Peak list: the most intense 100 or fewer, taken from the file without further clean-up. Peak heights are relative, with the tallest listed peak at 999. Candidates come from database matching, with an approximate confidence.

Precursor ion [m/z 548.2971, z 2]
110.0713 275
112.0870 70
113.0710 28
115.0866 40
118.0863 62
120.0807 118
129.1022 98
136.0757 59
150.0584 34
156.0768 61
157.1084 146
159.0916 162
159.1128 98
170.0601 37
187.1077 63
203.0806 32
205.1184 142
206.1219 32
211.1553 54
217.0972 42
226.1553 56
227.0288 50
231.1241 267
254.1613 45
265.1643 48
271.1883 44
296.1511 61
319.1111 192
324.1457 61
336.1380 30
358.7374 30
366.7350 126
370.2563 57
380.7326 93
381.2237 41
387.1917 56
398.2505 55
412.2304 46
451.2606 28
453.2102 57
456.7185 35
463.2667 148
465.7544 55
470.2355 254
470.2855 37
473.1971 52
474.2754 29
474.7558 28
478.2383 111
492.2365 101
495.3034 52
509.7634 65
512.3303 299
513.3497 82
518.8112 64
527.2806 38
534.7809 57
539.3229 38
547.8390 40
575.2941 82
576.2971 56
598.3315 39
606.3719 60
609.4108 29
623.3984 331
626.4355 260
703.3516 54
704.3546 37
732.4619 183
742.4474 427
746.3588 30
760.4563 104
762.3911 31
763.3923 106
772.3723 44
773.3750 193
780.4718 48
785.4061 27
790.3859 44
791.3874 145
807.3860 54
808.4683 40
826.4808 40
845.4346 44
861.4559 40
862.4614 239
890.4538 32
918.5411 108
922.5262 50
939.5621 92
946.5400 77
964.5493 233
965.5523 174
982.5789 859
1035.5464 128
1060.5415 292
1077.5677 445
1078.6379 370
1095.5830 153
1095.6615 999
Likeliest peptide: RVAAPKHWM, very strong, 99%
PTMs: none; Calculated monoisotopic mass: 1094.5808 Da; Explained intensity: 21%
Assignments:
110.07: immonium H
112.09: immonium R-NH3
150.06: y1+
159.09: immonium W
336.14: y2+
370.26: a4+
380.73: b7++
381.22: b4-NH3+
398.25: b4+
473.20: y3+
495.30: b5+
606.37: b6-NH3+
623.40: b6+
732.46: a7+
742.45: b7-H2O+
760.46: b7+
918.54: a8+
946.54: b8+
1095.58: prec+
Probable co-eluting peptide: RPASYQSVSV (2+), giving y1+ 118.09, y2+ 205.12, b2+ 254.16, b4+ 412.23, b5+ 575.29, b6+ 703.35, b7+ 790.39

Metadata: Origin (species): Homo sapiens. Sample details: material: lung tumor tissue; clinical group: non-small cell lung carcinoma; extract: MHC class I immunoprecipitation (W6/32), eluted peptides. These are peptides measured without any protease digest. MS instrument: orbitrap.